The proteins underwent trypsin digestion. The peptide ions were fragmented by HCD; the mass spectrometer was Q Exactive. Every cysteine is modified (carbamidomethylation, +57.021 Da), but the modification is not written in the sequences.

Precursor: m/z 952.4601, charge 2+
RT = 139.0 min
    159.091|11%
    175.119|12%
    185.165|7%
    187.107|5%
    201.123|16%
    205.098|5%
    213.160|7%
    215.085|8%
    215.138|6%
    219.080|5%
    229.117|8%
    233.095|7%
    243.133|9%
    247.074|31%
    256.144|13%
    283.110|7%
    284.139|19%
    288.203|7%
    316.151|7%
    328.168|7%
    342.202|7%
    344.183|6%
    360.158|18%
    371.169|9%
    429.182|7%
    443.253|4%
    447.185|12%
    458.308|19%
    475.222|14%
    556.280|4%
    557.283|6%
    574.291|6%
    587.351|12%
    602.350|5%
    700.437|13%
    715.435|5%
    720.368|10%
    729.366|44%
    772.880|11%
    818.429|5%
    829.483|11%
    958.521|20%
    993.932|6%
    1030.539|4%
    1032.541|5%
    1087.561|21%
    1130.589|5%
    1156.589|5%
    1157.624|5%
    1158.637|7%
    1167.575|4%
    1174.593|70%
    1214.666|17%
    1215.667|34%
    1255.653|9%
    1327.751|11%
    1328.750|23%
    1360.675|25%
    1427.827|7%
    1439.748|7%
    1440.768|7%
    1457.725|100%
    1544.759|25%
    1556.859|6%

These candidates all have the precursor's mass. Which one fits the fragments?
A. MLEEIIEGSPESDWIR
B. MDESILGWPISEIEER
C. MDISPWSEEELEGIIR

Chosen: C (MDISPWSEEELEGIIR). Matched b and y ions: 2 for A, 2 for B and 16 for C.

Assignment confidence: 99%
Assignments: 1457.725 (y12) | 1174.593 (y10) | 729.366 (y12^2) | 247.074 (b2) | 1360.675 (y11) | 1544.759 (y13) | 1087.561 (y9) | 958.521 (y8) | 458.308 (y4) | 284.139 (internal PW) | 360.158 (b3) | 201.123 (internal IS) | 256.144 (internal PW-28) | 700.437 (y6) | 587.351 (y5) | 175.119 (y1) | 829.483 (y7) | 772.880 (y13^2) | 159.091 (imm. W) | 720.368 (y12-18^2) | 243.133 (internal EL) | 371.169 (internal SPW) | 229.117 (internal DI) | 316.151 (internal DIS) | 288.203 (y2) | 429.182 (b4-18) | 215.138 (internal EL-28) | 219.080 (a2) | 1156.589 (y10-18)